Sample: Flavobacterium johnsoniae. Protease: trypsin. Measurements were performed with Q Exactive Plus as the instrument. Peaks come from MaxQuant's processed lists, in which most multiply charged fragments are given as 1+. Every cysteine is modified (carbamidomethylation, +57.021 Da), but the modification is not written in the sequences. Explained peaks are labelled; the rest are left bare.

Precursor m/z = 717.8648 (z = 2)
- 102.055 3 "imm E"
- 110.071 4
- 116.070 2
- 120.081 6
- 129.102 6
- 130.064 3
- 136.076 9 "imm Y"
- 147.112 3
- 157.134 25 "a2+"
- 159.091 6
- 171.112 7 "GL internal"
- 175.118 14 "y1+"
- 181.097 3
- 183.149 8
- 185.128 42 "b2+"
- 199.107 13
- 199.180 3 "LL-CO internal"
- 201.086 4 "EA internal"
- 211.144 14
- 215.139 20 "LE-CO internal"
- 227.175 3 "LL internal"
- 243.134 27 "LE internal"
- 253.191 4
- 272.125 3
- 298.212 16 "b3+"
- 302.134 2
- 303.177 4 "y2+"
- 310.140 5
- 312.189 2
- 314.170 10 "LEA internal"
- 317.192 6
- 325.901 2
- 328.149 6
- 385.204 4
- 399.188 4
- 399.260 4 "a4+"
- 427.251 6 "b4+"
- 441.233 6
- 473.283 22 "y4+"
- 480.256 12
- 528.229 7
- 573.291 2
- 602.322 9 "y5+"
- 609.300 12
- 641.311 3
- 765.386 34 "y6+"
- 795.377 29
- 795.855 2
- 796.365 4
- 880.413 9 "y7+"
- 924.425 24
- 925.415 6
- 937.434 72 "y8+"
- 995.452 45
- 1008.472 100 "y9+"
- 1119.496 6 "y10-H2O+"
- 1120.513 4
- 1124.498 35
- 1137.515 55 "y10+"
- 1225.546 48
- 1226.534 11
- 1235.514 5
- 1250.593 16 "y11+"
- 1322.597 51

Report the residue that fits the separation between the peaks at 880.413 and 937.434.
That is a gap of 57.021, so it matches glycine (G) (residue mass 57.021).

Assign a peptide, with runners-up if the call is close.
ALLEAGDYEGLQR
Confidence: 0.99

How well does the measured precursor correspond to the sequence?
The error is 0.0 ppm, given a calculated m/z of 717.8648.

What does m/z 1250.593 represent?
The signal at m/z 1250.593 is annotated y11+: the last 11 residues (LEAGDYEGLQR), charge 1+.

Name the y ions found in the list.
y1, y2, y4, y5, y6, y7, y8, y9, y10 and y11.

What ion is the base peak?
The peak at m/z 1008.472 is assigned to y9+, which represents the last 9 residues (AGDYEGLQR), charge 1+.